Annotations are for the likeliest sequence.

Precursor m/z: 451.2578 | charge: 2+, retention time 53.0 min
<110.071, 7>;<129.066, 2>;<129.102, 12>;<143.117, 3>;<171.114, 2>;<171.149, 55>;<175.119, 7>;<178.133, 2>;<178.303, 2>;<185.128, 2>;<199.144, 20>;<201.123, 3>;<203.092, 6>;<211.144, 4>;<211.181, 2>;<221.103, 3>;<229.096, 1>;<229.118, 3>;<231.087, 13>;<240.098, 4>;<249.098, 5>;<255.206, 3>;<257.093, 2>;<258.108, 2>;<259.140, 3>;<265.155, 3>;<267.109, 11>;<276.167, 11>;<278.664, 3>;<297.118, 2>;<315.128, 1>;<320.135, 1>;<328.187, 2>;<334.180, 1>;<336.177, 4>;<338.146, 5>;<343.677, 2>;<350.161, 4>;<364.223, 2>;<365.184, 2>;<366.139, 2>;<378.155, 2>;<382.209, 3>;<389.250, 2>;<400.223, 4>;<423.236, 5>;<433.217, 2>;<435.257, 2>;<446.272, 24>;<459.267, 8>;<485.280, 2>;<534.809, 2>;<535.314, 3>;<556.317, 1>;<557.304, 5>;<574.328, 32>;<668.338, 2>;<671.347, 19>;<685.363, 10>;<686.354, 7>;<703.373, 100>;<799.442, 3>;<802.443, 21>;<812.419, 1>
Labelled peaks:
  143.117 internal GI-CO
  171.114 internal GI
  171.149 a2
  175.119 y1
  199.144 b2
  201.123 internal VE-CO
  229.118 internal VE
  240.098 internal EQ-H2O
  258.108 internal EQ
  259.140 y2-NH3
  276.167 y2
  278.664 y5-H2O++
  297.118 internal EQG-H2O
  315.128 internal EQG
  328.187 b3
  343.677 y6-NH3++
  389.250 y3
  446.272 y4
  556.317 y5-H2O
  557.304 y5-NH3
  574.328 y5
  685.363 y6-H2O
  686.354 y6-NH3
  703.373 y6
  802.443 y7
Plausible peptides:
- VVEQGITR: 99%
PTMs: none
Theoretical neutral mass: 900.5029 Da
Mass error: -2.0 ppm
Cleavages seen: 7 of 7
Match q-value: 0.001
Neutral mass: 900.501 Da
Cleavage: one end was not made by the enzyme

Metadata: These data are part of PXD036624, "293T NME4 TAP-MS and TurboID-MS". In terms of species, the sample is from Homo sapiens. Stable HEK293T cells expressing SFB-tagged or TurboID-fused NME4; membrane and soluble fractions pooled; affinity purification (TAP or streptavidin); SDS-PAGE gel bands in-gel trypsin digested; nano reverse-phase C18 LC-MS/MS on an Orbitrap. Recorded for this sample: strain: HEK293T; material: cells; treatment: bait: NME4. The peptides result from digestion with trypsin. Spectra from Q Exactive HF, fragmentation method HCD.